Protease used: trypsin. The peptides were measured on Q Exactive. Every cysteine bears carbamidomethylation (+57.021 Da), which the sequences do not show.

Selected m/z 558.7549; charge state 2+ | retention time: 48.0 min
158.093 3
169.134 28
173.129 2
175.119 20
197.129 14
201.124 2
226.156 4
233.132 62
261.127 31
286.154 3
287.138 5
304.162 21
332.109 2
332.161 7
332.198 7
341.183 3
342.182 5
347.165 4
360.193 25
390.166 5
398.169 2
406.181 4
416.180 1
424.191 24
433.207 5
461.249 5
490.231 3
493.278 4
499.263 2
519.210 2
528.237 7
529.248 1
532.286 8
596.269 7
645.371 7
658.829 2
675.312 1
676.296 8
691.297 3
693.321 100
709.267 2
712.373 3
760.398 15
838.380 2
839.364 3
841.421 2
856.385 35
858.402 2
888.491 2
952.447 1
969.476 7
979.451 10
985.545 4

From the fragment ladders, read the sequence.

The precursor sits at m/z 558.7549 with charge 2+, so the neutral mass is 1115.495 Da.

From a start of water plus a proton (19.018), the y ions read from the C-terminal end:
y1 175.119: +156.101 = R
y2 304.162: +129.043 = E
y3 433.207: +129.045 = E
y4 596.269: +163.062 = Y
y5 693.321: +97.052 = P
y6 856.385: +163.064 = Y
y7 969.476: +113.091 = L/I
Delta mass, final y ion to intact peptide (MH+): 147.03 = M(+15.99)

b series, read from the N-terminus, starting from a proton (1.007):
b2 261.127: +260.120 = a mass that would fit L/I + M(+15.99), or P + Y
b3 424.191: +163.064 = Y

Matched to M[Oxidation]LYPYEER, 1115.496 Da calc. These steps cannot tell L from I.

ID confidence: near certain
Ion assignments: 158.09 -> y1-NH3, 175.12 -> y1, 197.13 -> b2-CH4SO, 233.13 -> a2, 261.13 -> b2, 286.15 -> y2-H2O, 287.14 -> y2-NH3, 304.16 -> y2, 347.17 -> y5(2+), 360.19 -> b3-CH4SO, 390.17 -> int(PYE), 406.18 -> b3-H2O, 416.18 -> y3-NH3, 424.19 -> b3, 433.21 -> y3, 519.21 -> int(PYEE), 596.27 -> y4, 675.31 -> y5-H2O, 676.30 -> y5-NH3, 693.32 -> y5, 838.38 -> y6-H2O, 839.36 -> y6-NH3, 856.39 -> y6, 952.45 -> y7-NH3, 969.48 -> y7